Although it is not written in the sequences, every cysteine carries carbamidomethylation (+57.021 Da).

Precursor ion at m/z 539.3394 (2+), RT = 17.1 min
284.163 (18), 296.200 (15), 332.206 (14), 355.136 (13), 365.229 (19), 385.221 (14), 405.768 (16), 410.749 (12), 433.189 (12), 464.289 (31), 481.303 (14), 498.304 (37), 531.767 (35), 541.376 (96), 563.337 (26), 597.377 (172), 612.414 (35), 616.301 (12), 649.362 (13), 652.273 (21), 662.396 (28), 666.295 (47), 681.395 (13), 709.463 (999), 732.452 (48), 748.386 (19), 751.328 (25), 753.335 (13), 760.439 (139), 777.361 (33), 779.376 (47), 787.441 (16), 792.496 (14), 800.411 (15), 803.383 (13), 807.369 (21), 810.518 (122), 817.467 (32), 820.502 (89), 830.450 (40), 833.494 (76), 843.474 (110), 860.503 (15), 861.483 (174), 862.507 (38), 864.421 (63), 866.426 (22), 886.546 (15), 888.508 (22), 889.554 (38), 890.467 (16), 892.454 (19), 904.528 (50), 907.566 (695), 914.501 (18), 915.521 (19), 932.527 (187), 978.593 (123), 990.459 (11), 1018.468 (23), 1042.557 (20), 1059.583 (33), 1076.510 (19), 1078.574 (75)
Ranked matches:
- VAPTPAPVVVK | confident, 99%
Monoisotopic mass: 1076.6594 Da; Error: +4.5 ppm; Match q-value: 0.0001; Precursor neutral mass: 1076.664 Da
Fragment ions:
mz,ion
296.200,internal-PVV
405.768,y8^2
464.289,internal-PAPVV
541.376,y5
612.414,y6
709.463,y7
792.496,y8-H2O
810.518,y8
889.554,y9-H2O
907.566,y9
978.593,y10

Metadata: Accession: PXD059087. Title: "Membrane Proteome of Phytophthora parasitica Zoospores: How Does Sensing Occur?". Organism of origin: Phytophthora nicotianae. Recorded for this sample: material: zoospore flagella membrane fraction; time: zoospore stage; medium: V8 liquid medium, then 2% water agar for 7 days, zoospores released in water; extract: membrane-enriched (Mem-PER), SDS-PAGE gel band in-gel tryptic digest. Digestion: trypsin. Acquired on timsTOF Pro.